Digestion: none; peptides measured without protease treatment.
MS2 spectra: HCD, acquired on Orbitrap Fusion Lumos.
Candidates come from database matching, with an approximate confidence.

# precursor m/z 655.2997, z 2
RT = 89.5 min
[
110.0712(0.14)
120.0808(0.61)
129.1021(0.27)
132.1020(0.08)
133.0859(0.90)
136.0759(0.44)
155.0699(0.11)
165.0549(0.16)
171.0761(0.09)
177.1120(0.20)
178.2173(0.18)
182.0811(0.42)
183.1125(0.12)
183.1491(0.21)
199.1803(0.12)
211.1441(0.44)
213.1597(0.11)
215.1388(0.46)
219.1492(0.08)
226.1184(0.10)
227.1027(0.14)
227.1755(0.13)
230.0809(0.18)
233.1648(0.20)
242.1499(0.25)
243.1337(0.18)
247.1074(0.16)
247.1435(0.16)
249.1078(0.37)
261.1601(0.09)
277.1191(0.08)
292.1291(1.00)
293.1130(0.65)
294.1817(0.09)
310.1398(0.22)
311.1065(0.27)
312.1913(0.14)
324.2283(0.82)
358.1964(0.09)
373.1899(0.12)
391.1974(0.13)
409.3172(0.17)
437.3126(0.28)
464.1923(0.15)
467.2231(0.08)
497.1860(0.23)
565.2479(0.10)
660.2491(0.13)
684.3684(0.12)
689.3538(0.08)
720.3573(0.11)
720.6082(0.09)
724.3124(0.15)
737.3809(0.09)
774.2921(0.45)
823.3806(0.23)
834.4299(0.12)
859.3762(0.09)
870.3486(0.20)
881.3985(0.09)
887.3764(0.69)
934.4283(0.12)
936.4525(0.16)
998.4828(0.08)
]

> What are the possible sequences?
- YM[+15.9949]WYNIIQY - 0.99

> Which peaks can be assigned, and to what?
136.0759,imm Y
182.0811,y1
247.1074,b2-CH4SO
292.1291,y2-H2O
293.1130,y2-NH3
310.1398,y2
311.1065,b2
391.1974,int. YNI
464.1923,int. WYN
497.1860,b3
660.2491,b4
774.2921,b5
823.3806,b6-CH4SO
859.3762,a6
870.3486,b6-NH3
887.3764,b6

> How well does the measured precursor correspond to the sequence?
The m/z calculates to 655.2997, so the error is 0.0 ppm.

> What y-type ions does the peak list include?
y1 and y2.

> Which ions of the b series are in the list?
b2, b3, b4, b5 and b6.

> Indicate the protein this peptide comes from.
Acyl-CoA:lysophosphatidylglycerol acyltransferase 1 (LPGAT1, Q92604), residues 356 to 364.